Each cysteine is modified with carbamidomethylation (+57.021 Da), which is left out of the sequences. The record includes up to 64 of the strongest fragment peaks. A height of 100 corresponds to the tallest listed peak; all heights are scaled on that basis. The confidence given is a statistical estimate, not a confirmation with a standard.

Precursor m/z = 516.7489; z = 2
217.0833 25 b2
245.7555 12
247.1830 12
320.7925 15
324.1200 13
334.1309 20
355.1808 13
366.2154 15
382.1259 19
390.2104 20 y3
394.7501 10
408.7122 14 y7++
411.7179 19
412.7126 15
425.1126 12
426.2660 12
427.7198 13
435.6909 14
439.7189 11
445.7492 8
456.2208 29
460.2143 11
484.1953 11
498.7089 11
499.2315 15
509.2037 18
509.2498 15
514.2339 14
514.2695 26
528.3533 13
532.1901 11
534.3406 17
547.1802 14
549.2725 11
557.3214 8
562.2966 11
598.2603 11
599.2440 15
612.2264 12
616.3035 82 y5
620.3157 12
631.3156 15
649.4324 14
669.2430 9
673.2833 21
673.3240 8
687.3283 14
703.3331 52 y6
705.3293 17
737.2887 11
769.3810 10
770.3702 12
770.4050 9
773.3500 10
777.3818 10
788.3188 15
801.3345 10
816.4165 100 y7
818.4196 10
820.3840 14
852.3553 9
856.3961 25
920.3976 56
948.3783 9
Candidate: SEISPEQSR (98%)
Modified residues: none | Theoretical neutral mass: 1031.4884 Da | Share of listed intensity explained: 26% | Precursor neutral mass: 1031.483 Da

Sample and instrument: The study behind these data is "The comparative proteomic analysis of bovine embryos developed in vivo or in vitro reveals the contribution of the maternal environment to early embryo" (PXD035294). The sample material stems from Bos taurus. Sample conditions: material: pool of 4 embryos; time: blastocyst. Protein digestion was performed with trypsin. Mass spectrometer used: timsTOF.